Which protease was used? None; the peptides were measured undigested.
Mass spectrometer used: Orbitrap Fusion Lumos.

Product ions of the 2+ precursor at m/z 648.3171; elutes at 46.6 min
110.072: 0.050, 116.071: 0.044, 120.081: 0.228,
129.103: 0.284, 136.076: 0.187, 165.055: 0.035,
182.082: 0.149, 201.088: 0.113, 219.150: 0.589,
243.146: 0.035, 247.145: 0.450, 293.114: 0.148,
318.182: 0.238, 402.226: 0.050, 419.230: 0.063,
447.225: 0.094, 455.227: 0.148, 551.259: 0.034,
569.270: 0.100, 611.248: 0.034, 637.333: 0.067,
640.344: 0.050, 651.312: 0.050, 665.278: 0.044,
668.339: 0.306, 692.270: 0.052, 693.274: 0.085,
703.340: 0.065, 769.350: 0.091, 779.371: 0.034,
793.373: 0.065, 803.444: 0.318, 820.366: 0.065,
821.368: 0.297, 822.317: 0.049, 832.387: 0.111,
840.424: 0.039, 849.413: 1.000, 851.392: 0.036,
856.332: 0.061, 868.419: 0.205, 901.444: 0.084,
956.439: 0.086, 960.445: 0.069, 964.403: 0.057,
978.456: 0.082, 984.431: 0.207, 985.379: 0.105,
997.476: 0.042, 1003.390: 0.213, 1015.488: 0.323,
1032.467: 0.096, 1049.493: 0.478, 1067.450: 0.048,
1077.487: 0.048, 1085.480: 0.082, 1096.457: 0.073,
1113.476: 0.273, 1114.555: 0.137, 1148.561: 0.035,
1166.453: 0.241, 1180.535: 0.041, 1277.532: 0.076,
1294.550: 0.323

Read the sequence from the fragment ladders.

The precursor appears at m/z 648.3171 with charge 2+; its neutral mass is 1294.620 Da.

Stepping through the y ions from the C-terminus, beginning from water plus a proton (19.018):
y1 182.082: +163.064 = Y
y? 637.333: +455.251 = a gap, left open
y? 849.413: +212.080 = perhaps D + P (order unknown)
y? 978.456: +129.043 = E
y? 1049.493: +71.037 = A
y? 1148.561: +99.068 = V
The whole peptide (MH+) lies 147.07 above the last y ion, matching F

b ions, from the N-terminus, starting at a proton (1.007):
b2 247.145: +246.138 = perhaps F + V (order unknown)
b3 318.182: +71.037 = A
b4 447.225: +129.043 = E
b? 901.444: +454.219 = a gap, left open
b? 1015.488: +114.044 = N
b? 1114.555: +99.067 = V
Last b ion to whole peptide (MH+, less water): 163.06 = Y

b 901.444 plus y 637.333 differs from the neutral mass plus two protons by 242.14 = perhaps E + L/I, or K + N (order unknown)

Result: FVAE<gap 212.080><gap 242.14>NVY, incomplete where a mass is shown.

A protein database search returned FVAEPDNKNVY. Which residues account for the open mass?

212.080 = PD (calculated 212.080)
242.14 = NK (calculated 242.138)
The peptide's calculated mass is 1294.619 Da.

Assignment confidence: 0.99
Fragment matches: 182.082 -> y1, 637.333 -> y5, 849.413 -> y7, 978.456 -> y8, 1049.493 -> y9, 1148.561 -> y10, 247.145 -> b2, 318.182 -> b3, 447.225 -> b4, 901.444 -> b8, 1015.488 -> b9, 1114.555 -> b10, 832.387 -> y7-NH3, 960.445 -> y8-H2O, 1032.467 -> y9-NH3, 997.476 -> b9-H2O, 219.150 -> a2, 419.230 -> a4, 201.088 -> AE internal, 243.146 -> NK internal, 455.227 -> PDNK internal, 569.270 -> PDNKN internal, 668.339 -> PDNKNV internal, 120.081 -> immonium F, 136.076 -> immonium Y